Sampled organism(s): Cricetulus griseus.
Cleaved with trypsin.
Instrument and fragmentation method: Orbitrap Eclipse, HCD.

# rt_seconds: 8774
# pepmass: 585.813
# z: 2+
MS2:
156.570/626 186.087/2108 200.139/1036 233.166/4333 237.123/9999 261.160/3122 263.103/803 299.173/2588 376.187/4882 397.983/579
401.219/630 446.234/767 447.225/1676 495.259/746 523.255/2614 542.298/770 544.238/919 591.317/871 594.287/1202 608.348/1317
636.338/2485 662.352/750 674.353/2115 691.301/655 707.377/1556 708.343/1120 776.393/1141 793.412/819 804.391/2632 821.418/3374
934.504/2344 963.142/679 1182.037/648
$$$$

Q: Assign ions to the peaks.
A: 237.12 -> y(2) +FA; 261.16 -> b(2) +FL; 376.19 -> b(3) +D; 523.26 -> b(4) +F; 636.34 -> b(5) +I; 707.38 -> b(6) +A; 821.42 -> b(7) +N; 934.50 -> b(8) +I; 447.23 -> y(4)-17; 804.39 -> b(7)-17; 233.17 -> a(2); 495.26 -> a(4); 608.35 -> a(5); 186.09 -> AN internal; 263.10 -> DF internal; 299.17 -> IAN internal

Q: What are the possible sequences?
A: FLDFIANIFA
Probability: 99%

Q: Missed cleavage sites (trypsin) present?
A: No.

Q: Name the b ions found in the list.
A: b2, b3, b4, b5, b6, b7 and b8.

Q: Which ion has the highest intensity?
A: The peak at m/z 237.123 is the ion y(2), which here means the last 2 residues (FA), charge 1+.